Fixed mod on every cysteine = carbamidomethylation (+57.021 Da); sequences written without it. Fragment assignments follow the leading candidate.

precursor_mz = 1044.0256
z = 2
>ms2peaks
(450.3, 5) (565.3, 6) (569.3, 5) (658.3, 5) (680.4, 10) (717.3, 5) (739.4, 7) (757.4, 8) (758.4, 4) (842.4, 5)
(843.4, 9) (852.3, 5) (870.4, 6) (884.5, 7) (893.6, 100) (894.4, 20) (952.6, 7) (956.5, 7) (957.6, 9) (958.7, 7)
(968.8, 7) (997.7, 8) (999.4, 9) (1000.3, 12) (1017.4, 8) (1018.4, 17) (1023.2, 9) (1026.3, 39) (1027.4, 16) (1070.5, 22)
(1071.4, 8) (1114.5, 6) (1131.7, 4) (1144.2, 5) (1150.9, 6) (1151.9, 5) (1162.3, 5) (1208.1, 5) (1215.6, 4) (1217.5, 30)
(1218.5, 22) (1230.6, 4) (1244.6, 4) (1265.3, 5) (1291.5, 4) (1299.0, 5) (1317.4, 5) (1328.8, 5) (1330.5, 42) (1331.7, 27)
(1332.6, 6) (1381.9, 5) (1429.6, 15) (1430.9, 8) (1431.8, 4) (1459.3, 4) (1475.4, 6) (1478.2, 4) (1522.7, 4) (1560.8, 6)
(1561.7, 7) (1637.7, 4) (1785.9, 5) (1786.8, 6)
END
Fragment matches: 450.3 y3, 565.3 y4, 680.4 y5, 843.4 y6, 956.5 y7, 1070.5 y8, 1217.5 y9, 1330.5 y10, 1429.6 y11, 1560.8 y12, 1785.9 y14, 893.6 y14++, 658.3 b6, 757.4 b7, 870.4 b8, 1017.4 b9, 1244.6 b11, 1522.7 b13, 1637.7 b14, 739.4 b7-H2O, 852.3 b8-H2O, 999.4 b9-H2O, 1000.3 b9-NH3, 1114.5 b10-NH3, 842.4 a8, 758.4 b7 13C, 1071.4 y8 13C, 1218.5 y9 13C, 1331.7 y10 13C, 1561.7 y12 13C, 1786.8 y14 13C
Top candidate: ATEPQMVLFNLYDDWLK(+4.03) - confident, 99%
Modified residues: a SILAC label on K17; Formula: C97H139[2H]4N21O28S; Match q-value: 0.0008; From protein: Pre-mRNA-processing-splicing factor 8 (PRPF8, Q6P2Q9); Protein positions: 1909-1925; Order not fixed by the main ion series: A1-E3, P4-Q5, W15-K17

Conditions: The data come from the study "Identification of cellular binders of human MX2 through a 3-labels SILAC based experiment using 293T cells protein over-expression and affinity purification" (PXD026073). The sample originates from Homo sapiens. Experimental condition: strain: 293T; material: cell lysate; extract: streptavidin affinity purification. Proteolytic enzyme: trypsin. Measurements were performed with LTQ Orbitrap Velos as the instrument. The fragment scans are low resolution (about ±0.5 m/z).